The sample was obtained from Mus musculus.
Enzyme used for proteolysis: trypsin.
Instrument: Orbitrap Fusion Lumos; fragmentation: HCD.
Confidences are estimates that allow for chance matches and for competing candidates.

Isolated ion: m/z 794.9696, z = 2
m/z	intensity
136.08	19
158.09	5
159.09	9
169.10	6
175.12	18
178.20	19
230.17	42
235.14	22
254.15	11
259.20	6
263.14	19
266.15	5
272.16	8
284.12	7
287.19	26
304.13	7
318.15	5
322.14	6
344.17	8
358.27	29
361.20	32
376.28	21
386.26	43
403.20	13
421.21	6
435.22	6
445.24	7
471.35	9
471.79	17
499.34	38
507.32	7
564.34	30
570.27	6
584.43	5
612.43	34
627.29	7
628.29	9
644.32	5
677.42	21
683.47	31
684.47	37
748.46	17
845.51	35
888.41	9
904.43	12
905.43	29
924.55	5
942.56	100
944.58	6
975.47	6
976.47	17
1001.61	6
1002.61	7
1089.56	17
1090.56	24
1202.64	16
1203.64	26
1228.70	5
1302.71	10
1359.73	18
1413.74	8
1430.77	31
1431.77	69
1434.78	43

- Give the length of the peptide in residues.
  The peptide is 13 residues long.

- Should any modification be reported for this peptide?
  Yes: a TMT 6/10/11-plex tag on K13.

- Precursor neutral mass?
  Neutral mass = 2 × (m/z − 1.00728) = 1587.925 Da.

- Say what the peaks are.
  376.28: y1 +K[TMT6plex], 507.32: y2 +M, 564.34: y3 +G, 677.42: y4 +L, 748.46: y5 +A, 845.51: y6 +P, 942.56: y7 +P, 471.79: y7²⁺, 263.14: b2 +YV, 358.27: y1-H2O, 445.24: b4-H2O, 235.14: a2, 254.15: internal ISA-H2O, 266.15: internal PPA, 272.16: internal ISA, 136.08: imm Y, 230.17: whole tag

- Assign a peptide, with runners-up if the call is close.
  YVISAIPPALGMK[TMT6plex], 0.99

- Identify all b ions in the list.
  b2.

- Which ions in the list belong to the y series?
  y1, y2, y3, y4, y5, y6 and y7.

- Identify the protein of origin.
  Amine oxidase [flavin-containing] B (Maob, Q8BW75), residues 259 to 271.